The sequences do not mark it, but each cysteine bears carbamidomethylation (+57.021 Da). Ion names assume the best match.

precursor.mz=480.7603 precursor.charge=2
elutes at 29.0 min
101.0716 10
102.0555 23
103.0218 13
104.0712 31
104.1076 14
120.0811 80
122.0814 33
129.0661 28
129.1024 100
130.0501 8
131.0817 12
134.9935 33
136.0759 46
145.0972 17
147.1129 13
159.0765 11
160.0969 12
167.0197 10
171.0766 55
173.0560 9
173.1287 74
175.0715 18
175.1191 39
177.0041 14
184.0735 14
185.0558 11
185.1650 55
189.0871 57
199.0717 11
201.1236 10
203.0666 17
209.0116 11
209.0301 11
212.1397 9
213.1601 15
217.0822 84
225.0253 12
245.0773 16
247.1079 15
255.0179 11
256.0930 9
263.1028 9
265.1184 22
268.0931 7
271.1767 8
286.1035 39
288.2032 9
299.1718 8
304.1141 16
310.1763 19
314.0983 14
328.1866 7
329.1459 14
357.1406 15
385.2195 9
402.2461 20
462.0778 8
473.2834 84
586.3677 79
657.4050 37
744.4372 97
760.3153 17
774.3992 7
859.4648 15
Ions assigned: 175.1191: y1 | 189.0871: a2 | 199.0717: b2-H2O | 217.0822: b2 | 271.1767: y2-NH3 | 286.1035: b3-H2O | 288.2032: y2 | 299.1718: LAN internal | 304.1141: b3 | 357.1406: b4-H2O | 385.2195: y3-NH3 | 402.2461: y3 | 473.2834: y4 | 586.3677: y5 | 657.4050: y6 | 744.4372: y7 | 859.4648: y8
Top hit: TDSALANIR
Probability: 99%
Other possibilities: nothing close
Mass error: +2.5 ppm
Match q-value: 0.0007
Precursor neutral mass: 959.506 Da
Stretches of unproven order: none

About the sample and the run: Species of origin: Macrostomum lignano. Recorded for this sample: strain: DV1. Proteins were cut into peptides with trypsin. MS instrument: Q Exactive | fragmentation: HCD.